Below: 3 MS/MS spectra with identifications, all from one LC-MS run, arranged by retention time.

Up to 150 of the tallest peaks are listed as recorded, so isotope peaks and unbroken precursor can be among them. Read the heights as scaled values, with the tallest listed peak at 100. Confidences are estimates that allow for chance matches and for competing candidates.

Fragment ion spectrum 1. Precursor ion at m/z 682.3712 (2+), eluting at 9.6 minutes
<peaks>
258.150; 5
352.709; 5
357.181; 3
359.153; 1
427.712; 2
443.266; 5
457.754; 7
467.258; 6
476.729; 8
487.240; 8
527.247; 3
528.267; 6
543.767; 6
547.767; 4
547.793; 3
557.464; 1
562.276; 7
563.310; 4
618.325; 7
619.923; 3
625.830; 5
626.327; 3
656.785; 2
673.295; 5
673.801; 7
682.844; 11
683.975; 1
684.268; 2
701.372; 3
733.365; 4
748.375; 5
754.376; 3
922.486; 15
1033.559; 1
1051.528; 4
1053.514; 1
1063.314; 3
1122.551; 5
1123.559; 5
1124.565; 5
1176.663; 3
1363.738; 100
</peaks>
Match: LKAEPAGAVHGGEK
Confidence in the match: 90%
Theoretical neutral mass: 1362.7256 Da
Fragment matches: 258.150: y2-H2O, 527.247: y5, 625.830: y13(2+), 626.327: y13(2+)+i, 754.376: y8, 922.486: y10, 1051.528: y11, 1122.551: y12, 1123.559: y12+i, 1124.565: y12+2i, 1363.738: p

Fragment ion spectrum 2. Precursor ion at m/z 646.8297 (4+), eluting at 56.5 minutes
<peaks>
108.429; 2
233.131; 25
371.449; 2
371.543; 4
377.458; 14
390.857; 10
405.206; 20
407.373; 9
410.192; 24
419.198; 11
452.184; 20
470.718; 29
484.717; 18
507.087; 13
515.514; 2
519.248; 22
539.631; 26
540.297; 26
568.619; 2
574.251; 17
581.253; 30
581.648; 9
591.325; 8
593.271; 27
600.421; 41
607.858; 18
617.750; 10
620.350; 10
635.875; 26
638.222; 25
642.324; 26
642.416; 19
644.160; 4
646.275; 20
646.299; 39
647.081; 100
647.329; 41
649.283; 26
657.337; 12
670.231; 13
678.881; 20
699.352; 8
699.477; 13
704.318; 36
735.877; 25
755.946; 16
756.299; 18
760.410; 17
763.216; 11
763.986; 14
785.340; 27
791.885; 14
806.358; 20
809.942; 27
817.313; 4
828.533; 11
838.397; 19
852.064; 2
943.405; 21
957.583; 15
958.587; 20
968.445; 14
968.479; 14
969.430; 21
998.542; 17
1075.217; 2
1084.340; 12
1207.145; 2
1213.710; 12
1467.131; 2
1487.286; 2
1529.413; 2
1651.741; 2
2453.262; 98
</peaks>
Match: MPDFAHTPAPYSGPSAEEVIALRK
Confidence in the match: 90%
Theoretical neutral mass: 2583.2792 Da
Fragment matches: 484.717: b9(2+), 539.631: y15(3+), 600.421: y5, 642.324: p-H2O(4+), 649.283: b12-H2O(2+), 678.881: y13(2+), 699.477: y6, 760.410: y14(2+), 828.533: y7, 943.405: b18(2+), 957.583: y8, 968.445: b9, 2453.262: y23

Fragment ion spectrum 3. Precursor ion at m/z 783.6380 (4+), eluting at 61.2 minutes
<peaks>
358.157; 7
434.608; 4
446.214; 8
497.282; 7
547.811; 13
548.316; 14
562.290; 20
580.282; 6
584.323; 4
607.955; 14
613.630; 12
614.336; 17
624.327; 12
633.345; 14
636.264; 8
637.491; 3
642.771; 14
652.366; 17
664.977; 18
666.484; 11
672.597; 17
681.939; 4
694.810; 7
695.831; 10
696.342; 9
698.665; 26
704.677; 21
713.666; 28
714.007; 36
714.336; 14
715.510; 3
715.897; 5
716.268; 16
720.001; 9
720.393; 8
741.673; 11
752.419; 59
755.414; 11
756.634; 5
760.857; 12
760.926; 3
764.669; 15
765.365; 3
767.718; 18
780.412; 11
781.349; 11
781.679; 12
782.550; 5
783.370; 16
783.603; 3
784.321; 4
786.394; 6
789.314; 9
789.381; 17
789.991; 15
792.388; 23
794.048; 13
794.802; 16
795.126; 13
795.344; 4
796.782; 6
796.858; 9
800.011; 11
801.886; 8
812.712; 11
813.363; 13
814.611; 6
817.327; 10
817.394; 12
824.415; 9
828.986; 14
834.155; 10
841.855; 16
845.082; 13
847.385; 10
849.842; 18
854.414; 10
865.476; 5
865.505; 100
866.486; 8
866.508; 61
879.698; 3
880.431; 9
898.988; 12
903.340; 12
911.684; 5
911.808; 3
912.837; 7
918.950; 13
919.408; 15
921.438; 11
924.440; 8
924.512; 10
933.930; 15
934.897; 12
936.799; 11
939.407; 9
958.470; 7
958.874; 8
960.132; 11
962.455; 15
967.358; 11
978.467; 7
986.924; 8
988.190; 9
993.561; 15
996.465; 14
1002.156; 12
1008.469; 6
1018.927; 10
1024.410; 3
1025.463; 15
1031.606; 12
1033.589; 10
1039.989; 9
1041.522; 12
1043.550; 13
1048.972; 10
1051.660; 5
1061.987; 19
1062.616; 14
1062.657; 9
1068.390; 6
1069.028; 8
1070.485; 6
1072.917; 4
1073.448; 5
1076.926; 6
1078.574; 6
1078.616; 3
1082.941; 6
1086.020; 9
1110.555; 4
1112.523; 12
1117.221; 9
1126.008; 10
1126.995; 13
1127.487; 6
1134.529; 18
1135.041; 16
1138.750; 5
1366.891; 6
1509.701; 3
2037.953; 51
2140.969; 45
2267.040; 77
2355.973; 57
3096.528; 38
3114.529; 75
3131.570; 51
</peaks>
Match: KTTDKDYIASEHMQAFGNTQLTDYIIK
Confidence in the match: 90%
Theoretical neutral mass: 3130.5281 Da
Fragment matches: 497.282: y8(2+), 547.811: y9(2+), 548.316: y9(2+)+i, 562.290: b10(2+), 624.327: y11-H2O(2+), 633.345: y11(2+), 713.666: b19(3+), 714.007: b19(3+)+i, 714.336: b19(3+)+2i, 752.419: y6, 760.857: b13(2+), 794.048: b21(3+), 865.505: y7, 866.508: y7+i, 933.930: b16(2+), 962.455: b17(2+), 993.561: y8, 1039.989: y18-NH3(2+), 2037.953: b18, 2267.040: b20

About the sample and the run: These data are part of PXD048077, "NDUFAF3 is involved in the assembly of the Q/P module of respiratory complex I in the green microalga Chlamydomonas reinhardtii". The sample was sourced from Chlamydomonas reinhardtii. Recorded for this sample: material: purified mitochondria; extract: immunoprecipitation eluate. The peptides result from digestion with trypsin. The peptides were measured on Q Exactive.